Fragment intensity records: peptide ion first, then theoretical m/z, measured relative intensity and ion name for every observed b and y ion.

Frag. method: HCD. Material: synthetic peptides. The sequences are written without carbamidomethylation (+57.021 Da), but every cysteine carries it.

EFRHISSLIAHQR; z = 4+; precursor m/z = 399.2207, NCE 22
```text
175.119 22 = y1
220.622 16 = y3++
256.140 9 = y4++
285.643 10 = b4++
303.178 27 = y2
312.682 10 = y5++
369.224 6 = y6++
385.701 12 = b6++
387.888 5 = y10+++
412.741 21 = y7++
429.217 9 = b7++
439.921 4 = y11+++
440.236 39 = y3
456.257 100 = y8++
485.759 24 = b8++
488.944 5 = y12+++
511.274 35 = y4
512.799 12 = y9++
542.301 13 = b9++
570.278 51 = b4
577.819 4 = b10++
624.358 11 = y5
683.362 4 = b5
970.510 4 = b8
```

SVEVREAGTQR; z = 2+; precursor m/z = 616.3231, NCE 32
```text
175.119 45 = y1
187.108 19 = b2
303.178 4 = y2
316.150 15 = b3
458.752 100 = y8++
461.247 11 = y4
532.284 16 = y5
571.320 7 = b5
661.326 17 = y6
700.362 9 = b6
771.400 5 = b7
828.421 8 = b8
929.469 9 = b9
1057.527 19 = b10
```

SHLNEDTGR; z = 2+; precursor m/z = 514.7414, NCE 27
```text
225.098 94 = b2
333.188 20 = y3
338.182 32 = b3
471.225 47 = y8++
577.258 6 = y5
691.301 56 = y6
696.295 10 = b6
804.385 100 = y7
```

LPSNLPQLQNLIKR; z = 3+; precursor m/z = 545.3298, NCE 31
```text
175.119 10 = y1
211.144 9 = b2
265.195 1 = y4++
298.176 1 = b3
303.214 6 = y2
322.216 2 = y5++
386.245 3 = y6++
412.219 24 = b4
416.298 13 = y3
442.787 5 = y7++
506.817 4 = y8++
525.303 14 = b5
529.382 9 = y4
555.343 100 = y9++
611.885 16 = y10++
622.356 2 = b6
643.425 31 = y5
668.907 16 = y11++
712.423 50 = y12++
750.414 17 = b7
760.949 32 = y13++
771.484 23 = y6
863.499 3 = b8
884.568 16 = y7
991.557 1 = b9
1012.626 4 = y8
1105.600 1 = b10
1109.679 30 = y9
1222.763 1 = y10
```